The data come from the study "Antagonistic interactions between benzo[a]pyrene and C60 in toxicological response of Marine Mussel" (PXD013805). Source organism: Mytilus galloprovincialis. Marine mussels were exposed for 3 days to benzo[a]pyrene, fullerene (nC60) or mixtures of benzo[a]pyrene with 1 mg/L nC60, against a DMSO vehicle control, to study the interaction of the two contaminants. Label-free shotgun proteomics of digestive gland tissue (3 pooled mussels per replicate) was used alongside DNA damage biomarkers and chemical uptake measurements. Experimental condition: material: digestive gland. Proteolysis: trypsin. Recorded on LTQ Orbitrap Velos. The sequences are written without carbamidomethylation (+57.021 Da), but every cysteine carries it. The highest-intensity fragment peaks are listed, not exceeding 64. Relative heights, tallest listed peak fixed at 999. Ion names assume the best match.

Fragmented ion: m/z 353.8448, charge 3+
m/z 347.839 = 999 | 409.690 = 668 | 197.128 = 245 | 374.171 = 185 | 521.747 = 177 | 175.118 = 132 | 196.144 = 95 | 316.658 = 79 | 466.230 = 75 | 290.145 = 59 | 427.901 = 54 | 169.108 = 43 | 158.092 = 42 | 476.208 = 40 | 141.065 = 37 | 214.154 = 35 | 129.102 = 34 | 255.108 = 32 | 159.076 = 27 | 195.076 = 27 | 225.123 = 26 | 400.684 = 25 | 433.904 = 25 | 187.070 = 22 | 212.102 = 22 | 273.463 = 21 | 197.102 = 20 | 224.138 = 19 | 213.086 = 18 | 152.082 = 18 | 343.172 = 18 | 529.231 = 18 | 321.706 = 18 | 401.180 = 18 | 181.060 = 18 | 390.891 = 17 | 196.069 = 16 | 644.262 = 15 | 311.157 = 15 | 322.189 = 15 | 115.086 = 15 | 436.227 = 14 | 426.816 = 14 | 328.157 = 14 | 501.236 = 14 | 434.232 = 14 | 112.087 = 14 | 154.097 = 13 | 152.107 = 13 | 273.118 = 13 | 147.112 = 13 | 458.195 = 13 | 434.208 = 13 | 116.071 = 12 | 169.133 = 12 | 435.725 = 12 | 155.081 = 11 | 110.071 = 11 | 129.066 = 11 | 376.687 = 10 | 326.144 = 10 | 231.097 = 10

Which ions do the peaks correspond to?
175.118 = y1 +R, 290.145 = y2 +D, 476.208 = y4 +GE, 316.658 = y5²⁺ +R, 374.171 = y6²⁺ +D, 409.690 = y7²⁺ +A, 273.463 = y7³⁺, 466.230 = y8²⁺ +L, 311.157 = y8³⁺, 158.092 = y1-NH3, 273.118 = y2-NH3, 401.180 = y3-H2O, 458.195 = y4-H2O, 400.684 = y7-H2O²⁺, 224.138 = b2-H2O, 225.123 = b2-NH3, 376.687 = b7-H2O²⁺, 214.154 = a2, 347.839 = precursor-H2O³⁺, 159.076 = internal AD-CO, 187.070 = internal AD, 343.172 = internal ADR, 112.087 = imm R-NH3

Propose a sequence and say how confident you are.
QLADRGEDR (secure)